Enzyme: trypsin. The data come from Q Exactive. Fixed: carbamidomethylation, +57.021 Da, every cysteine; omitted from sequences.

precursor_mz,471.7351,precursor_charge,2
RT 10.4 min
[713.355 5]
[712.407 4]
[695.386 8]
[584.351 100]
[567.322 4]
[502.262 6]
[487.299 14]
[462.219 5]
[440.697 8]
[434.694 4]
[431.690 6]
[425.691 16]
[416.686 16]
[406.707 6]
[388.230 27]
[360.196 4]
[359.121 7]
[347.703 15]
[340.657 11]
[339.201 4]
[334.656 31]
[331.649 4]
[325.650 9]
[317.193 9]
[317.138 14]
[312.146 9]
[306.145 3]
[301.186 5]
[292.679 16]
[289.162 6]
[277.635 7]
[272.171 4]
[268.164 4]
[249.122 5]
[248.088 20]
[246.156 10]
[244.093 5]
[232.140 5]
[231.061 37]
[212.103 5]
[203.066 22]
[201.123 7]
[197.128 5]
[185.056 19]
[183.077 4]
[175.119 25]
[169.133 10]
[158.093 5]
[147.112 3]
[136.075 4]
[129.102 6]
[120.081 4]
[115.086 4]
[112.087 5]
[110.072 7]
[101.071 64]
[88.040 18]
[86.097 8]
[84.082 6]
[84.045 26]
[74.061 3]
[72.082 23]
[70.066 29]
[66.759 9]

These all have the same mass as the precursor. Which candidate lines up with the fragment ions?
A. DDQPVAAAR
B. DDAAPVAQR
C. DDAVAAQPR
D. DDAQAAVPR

A, i.e. DDQPVAAAR. A count of matched b and y ions gives 10 for A, 3 for B, 4 for C and 4 for D.

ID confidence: almost certain, 99%
Annotated peaks:
175.12 → y1
246.16 → y2
317.19 → y3
388.23 → y4
487.30 → y5
584.35 → y6
292.68 → y6^2
712.41 → y7
231.06 → b2
359.12 → b3
158.09 → y1-17
567.32 → y6-17
695.39 → y7-17
88.04 → a1
203.07 → a2
169.13 → PV-28 internal
197.13 → PV internal
244.09 → DQ internal
268.16 → PVA internal
339.20 → PVAA internal
70.07 → imm P
72.08 → imm V
84.05 → imm Q-17
101.07 → imm Q
112.09 → imm R-17